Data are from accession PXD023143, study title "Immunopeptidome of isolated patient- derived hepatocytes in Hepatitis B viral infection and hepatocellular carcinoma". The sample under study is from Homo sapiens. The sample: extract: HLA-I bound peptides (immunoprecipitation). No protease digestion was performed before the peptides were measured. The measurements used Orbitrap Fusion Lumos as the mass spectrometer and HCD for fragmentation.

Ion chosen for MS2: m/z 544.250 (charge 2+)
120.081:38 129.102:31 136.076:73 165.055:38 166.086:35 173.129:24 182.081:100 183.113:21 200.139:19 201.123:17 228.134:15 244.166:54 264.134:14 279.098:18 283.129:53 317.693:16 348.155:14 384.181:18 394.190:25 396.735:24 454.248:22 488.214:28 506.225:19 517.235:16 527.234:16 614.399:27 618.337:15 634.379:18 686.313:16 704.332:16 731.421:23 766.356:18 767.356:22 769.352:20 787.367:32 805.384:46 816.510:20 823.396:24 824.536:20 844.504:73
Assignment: QVYDPTTTY, near certain
PTMs: none
Formula: C49H70N10O18
Matched intensity: 33%
Cleavages seen: 5 of 8
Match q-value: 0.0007
Source protein: APOBEC1 complementation factor (A1CF, Q9NQ94)
Protein's organism: Homo sapiens
Residues the ladder does not order: Q1-V2, Y3-D4, P5-T6
Matched peaks: [(136.076, "immonium Y"), (182.081, "y1"), (200.139, "a2"), (228.134, "b2"), (283.129, "y2"), (488.214, "b4-18"), (506.225, "b4"), (686.313, "b6-18"), (704.332, "b6"), (787.367, "b7-18")]